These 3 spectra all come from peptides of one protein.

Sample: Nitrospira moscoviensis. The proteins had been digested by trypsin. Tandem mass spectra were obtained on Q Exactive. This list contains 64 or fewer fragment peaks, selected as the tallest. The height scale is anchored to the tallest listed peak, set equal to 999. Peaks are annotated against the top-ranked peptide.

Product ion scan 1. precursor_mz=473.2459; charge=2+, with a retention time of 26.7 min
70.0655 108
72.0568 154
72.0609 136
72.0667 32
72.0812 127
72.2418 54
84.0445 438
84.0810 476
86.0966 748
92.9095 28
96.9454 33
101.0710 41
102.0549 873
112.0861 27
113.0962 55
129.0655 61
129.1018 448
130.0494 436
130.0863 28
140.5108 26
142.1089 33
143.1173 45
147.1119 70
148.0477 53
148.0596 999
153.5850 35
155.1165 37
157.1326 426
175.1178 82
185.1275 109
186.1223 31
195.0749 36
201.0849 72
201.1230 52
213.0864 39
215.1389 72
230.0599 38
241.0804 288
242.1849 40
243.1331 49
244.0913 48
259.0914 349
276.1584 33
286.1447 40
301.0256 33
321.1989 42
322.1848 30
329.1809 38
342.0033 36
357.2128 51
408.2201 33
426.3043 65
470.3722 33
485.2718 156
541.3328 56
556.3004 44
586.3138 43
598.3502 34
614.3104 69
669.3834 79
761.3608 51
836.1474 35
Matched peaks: 84.0445 = immonium E-H2O; 84.0810 = immonium K-NH3; 86.0966 = immonium L/I; 101.0710 = GA-CO internal; 102.0549 = immonium E; 129.0655 = GA internal; 130.0494 = y1-H2O; 148.0596 = y1; 157.1326 = a2; 185.1275 = b2; 201.0849 = AE internal; 242.1849 = LK internal; 244.0913 = DGA internal; 259.0914 = y2-H2O; 357.2128 = KLD internal; 426.3043 = b4; 541.3328 = b5; 598.3502 = b6; 669.3834 = b7; 761.3608 = y7
Peptide call: ALKLDGAEE
Confidence: confident, 98%
Other contenders: none found

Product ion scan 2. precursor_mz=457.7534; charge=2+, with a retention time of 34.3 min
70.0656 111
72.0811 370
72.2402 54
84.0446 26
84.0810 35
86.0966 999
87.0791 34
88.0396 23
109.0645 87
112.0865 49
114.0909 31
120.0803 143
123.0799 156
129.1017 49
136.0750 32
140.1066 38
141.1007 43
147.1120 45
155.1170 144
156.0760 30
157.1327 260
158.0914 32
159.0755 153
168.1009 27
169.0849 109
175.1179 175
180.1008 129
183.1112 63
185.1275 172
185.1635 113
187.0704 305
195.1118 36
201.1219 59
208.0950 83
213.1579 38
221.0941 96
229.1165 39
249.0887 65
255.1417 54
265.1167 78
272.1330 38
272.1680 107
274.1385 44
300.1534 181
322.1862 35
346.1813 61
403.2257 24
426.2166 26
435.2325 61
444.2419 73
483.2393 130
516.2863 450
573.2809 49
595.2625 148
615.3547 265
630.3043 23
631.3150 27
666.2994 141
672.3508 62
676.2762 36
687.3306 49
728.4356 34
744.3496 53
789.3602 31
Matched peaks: 72.0811 = immonium V; 86.0966 = immonium L/I; 88.0396 = a1; 112.0865 = immonium R-NH3; 157.1327 = AL-CO internal; 158.0914 = y1-NH3; 159.0755 = a2; 175.1179 = y1; 185.1275 = AL internal; 185.1635 = LV-CO internal; 187.0704 = b2; 213.1579 = LV internal; 272.1330 = y2-NH3; 300.1534 = b3; 516.2863 = y5; 615.3547 = y6; 728.4356 = y7
Peptide call: DALVGGLNR
Confidence: probable, 95%
Other contenders: none found

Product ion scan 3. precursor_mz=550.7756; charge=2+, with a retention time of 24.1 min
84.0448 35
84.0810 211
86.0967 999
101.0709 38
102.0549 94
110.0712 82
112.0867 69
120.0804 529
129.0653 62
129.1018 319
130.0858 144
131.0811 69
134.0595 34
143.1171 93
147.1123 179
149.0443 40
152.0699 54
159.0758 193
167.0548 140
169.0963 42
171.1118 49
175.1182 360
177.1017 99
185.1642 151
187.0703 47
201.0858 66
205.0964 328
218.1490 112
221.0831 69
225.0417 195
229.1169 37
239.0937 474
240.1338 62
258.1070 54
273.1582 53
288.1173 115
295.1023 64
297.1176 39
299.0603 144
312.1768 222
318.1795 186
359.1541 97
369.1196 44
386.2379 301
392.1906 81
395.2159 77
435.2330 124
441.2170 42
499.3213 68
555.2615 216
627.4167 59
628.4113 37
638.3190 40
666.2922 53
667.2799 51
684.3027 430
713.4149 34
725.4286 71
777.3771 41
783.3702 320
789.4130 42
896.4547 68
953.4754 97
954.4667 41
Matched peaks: 84.0448 = immonium E-H2O; 86.0967 = immonium L/I; 102.0549 = immonium E; 110.0712 = immonium H; 112.0867 = immonium R-NH3; 120.0804 = immonium F; 143.1171 = GL-CO internal; 171.1118 = GL internal; 175.1182 = y1; 177.1017 = a2; 205.0964 = b2; 229.1169 = VE internal; 312.1768 = y2; 318.1795 = b3; 392.1906 = y6(2+); 441.2170 = y3; 555.2615 = y4; 666.2922 = y5-H2O; 667.2799 = y5-NH3; 684.3027 = y5; 783.3702 = y6; 896.4547 = y7; 953.4754 = y8
Peptide call: FGLVENEHR
Confidence: confident, 99%
Other contenders: none found
Probably co-isolated: TGEALKIPAAK (2+), giving 147.1123 = y1; 159.0758 = b2; 218.1490 = y2; 288.1173 = b3; 359.1541 = b4; 386.2379 = y4; 499.3213 = y5; 627.4167 = y6; 713.4149 = b7

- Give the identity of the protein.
  Putative aminotransferase, PLP-dependent (yfdZ, A0A0K2GIQ6).

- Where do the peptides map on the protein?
  DALVGGLNR (305-313), FGLVENEHR (371-379), ALKLDGAEE (390-398).

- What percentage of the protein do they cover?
  Coverage = 27/398 residues = 7%.